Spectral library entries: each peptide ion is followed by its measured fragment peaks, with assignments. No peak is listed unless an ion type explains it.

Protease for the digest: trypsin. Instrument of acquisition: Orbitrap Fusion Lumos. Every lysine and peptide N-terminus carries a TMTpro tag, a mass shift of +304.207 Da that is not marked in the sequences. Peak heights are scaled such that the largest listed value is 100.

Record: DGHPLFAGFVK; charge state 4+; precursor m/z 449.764
    120.080 | 56 "imm. F"
    183.149 | 9 "int PL-CO"
    211.144 | 10 "int PL"
    305.214 | 7 "intact tag"
    307.664 | 60 "b3(2+)"
    356.190 | 47 "b4(2+)"
    412.732 | 83 "b5(2+)"
    477.262 | 15 "b2"
    486.267 | 51 "b6(2+)"
    521.787 | 35 "b7(2+)"
    550.296 | 52 "b8(2+)"
    550.386 | 30 "y2"
    586.327 | 19 "a3"
    614.321 | 100 "b3"
Assignment confidence: 99%

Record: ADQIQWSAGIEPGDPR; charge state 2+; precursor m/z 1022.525
    175.119 | 6 "y1"
    254.161 | 2 "y2-H2O"
    255.145 | 4 "y2-NH3"
    272.171 | 100 "y2"
    376.252 | 3 "b1"
    491.278 | 9 "b2"
    524.245 | 1 "y5-NH3"
    541.272 | 6 "y5"
    591.342 | 1 "a3"
    619.337 | 8 "b3"
    670.314 | 1 "y6"
    704.426 | 2 "a4"
    732.421 | 9 "b4"
    832.484 | 1 "a5"
    840.419 | 1 "y8"
    860.479 | 12 "b5"
    911.457 | 1 "y9"
    998.490 | 2 "y10"
    1018.564 | 2 "a6"
    1046.558 | 6 "b6"
    1115.579 | 1 "b7-H2O"
    1133.591 | 4 "b7"
    1184.567 | 2 "y11"
    1186.616 | 2 "b8-H2O"
    1204.628 | 3 "b8"
    1261.649 | 4 "b9"
    1312.627 | 2 "y12"
    1374.733 | 4 "b10"
    1503.775 | 6 "b11"
    1553.769 | 2 "y14"
    1772.876 | 8 "b14"
Assignment confidence: 99%

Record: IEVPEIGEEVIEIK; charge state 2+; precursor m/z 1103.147
    305.215 | 12 "intact tag"
    316.112 | 3 "int GEE"
    340.186 | 4 "int PEI"
    390.304 | 16 "a1"
    418.299 | 30 "b1"
    451.320 | 33 "y1"
    519.345 | 6 "a2"
    526.248 | 6 "int PEIGE"
    547.340 | 81 "b2"
    564.404 | 23 "y2"
    618.414 | 17 "a3"
    646.409 | 100 "b3"
    655.291 | 12 "int PEIGEE"
    675.437 | 6 "y3-H2O"
    693.445 | 33 "y3"
    806.529 | 20 "y4"
    872.504 | 17 "b5"
    905.595 | 6 "y5"
    985.587 | 14 "b6"
    1034.641 | 7 "y6"
    1094.141 | 7 "parent-H2O(2+)"
    1163.686 | 2 "y7"
    1171.648 | 4 "b8"
    1220.703 | 21 "y8"
    1300.691 | 11 "b9"
    1333.797 | 7 "y9"
    1399.756 | 13 "b10"
    1512.845 | 12 "b11"
    1541.879 | 4 "y11-H2O"
    1559.882 | 45 "y11"
    1641.881 | 9 "b12"
    1658.939 | 3 "y12"
    1754.973 | 6 "b13"
    1787.981 | 6 "y13"
Assignment confidence: 99%